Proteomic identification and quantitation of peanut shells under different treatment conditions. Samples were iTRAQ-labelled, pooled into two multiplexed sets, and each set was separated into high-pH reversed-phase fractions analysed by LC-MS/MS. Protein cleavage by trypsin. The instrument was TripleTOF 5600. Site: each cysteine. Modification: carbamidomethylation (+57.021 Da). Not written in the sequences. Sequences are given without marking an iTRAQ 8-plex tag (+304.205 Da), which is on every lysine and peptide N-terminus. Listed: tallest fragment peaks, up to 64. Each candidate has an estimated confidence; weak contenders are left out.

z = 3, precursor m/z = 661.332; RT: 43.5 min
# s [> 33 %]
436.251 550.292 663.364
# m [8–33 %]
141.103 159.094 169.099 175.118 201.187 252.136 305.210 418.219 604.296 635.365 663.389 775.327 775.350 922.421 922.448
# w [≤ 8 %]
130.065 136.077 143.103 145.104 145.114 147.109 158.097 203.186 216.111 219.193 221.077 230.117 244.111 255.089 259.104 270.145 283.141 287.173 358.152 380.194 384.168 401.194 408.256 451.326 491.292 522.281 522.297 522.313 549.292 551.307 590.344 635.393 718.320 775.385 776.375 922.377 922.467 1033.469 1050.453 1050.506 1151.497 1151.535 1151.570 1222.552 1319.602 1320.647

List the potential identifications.
* MNIPATQFGNWGWR	confident

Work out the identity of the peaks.
b2	550.292
b1	436.251
y6	775.350
y7	922.421
immonium W	159.094
b3	663.389
y1	175.118
y3	418.219
y4	604.296
cleaved tag	305.210
a2	522.297
a3	635.393
y8-17	1033.469
y8	1050.506
int. PAT	270.145
y3-17	401.194
y9	1151.535
y11	1319.602
a1	408.256
int. GNW	358.152
y10	1222.552

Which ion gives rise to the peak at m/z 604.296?
m/z 604.296 = y4; the last 4 residues (WGWR), charge 1+.

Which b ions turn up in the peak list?
b1, b2 and b3.

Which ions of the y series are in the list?
y1, y3, y4, y6, y7, y8, y9, y10 and y11.

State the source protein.
4-alpha-glucanotransferase (Ahy_A10g048682, A0A445B5M7), residues 536 to 549; number of other genes with the same peptide: 2.